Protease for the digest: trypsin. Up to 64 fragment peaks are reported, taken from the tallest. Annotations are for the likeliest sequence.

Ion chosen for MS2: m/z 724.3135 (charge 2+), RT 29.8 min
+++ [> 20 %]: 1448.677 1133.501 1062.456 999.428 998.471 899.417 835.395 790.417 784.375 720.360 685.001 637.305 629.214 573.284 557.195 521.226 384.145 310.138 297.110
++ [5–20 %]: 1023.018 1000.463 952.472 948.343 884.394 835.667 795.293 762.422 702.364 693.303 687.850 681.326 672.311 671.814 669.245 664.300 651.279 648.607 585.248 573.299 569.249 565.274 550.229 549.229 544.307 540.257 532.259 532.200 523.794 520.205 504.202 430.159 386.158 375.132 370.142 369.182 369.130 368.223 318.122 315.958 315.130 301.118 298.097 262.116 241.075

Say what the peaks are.
315.13 -> b3 | 532.20 -> b5-NH3 | 540.26 -> y4 | 549.23 -> b5 | 637.31 -> y5 | 784.38 -> y6 | 998.47 -> y8-CH4SO | 1062.46 -> y8 | 1133.50 -> y9

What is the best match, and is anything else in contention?
* ANEAYDFPM[+15.9949]M[+15.9949]VK - 0.99